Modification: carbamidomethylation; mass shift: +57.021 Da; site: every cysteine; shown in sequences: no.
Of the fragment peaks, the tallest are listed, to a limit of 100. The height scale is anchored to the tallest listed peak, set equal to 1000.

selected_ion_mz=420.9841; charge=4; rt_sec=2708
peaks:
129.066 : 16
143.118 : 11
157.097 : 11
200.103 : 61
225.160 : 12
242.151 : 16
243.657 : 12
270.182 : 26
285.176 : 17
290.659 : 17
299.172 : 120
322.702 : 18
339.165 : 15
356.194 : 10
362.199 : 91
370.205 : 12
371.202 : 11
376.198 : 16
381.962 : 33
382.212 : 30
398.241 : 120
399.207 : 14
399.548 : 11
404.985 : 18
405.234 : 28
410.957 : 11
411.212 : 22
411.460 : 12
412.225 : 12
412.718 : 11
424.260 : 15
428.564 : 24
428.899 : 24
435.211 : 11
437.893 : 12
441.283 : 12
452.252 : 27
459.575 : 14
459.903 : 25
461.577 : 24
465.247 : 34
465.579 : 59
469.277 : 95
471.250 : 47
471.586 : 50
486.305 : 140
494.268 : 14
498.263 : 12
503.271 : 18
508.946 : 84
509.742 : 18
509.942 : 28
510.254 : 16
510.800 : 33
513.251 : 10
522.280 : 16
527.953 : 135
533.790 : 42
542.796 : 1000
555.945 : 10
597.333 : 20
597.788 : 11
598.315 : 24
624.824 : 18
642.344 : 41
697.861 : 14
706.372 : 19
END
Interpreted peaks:
y8++ 494.268
y9++ +P 542.796
y9+++ 362.199
y11++ +AQ 642.344
y11+++ 428.564
y12++ +Q 706.372
y12+++ 471.250
y13+++ +L 508.946
y13++++ 381.962
y14+++ +G 527.953
b2 +VG 157.097
b3 +L 270.182
b4 +Q 398.241
b5 +A 469.277
b6 +Q 597.333
b11++ 597.788
y9-CH4SO++ 510.800
y9-H2O++ 533.790
y10-NH3++ 598.315
y12-NH3++ 697.861
b5-NH3 452.252
a5 441.283
prec-CH4SO++++ 404.985
int QA 200.103
int LQ 242.151
int GLQ 299.172
y13++++ isotope 382.212
prec-CH4SO++++ isotope 405.234
y11+++ isotope 428.899
y12+++ isotope 471.586
Best hit: VGLQAQPM(+15.99)HSELVKK [high, 99%]
PTMs: oxidation on M8
Chemical formula: C73H125N21O22S
Monoisotopic mass: 1679.9029 Da
Precursor mass error: +2.6 ppm
Matched intensity: 75%
Backbone bonds with an ion: 8 of 14
Source protein: Ankyrin-2 (Ank2, Q8C8R3)
Protein positions: 1161-1175
Precursor neutral mass: 1679.907 Da

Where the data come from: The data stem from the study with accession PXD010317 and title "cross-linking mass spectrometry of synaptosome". Species sampled: Mus musculus. Sample conditions: run type: fraction series; strain: C57BL/6; material: cerebellum; extract: synaptosome fraction; treatment: DSSO cross-linking; fraction: SCX fraction 18. Digested with trypsin. Spectra were acquired by CID fragmentation; the instrument was LTQ Orbitrap Elite.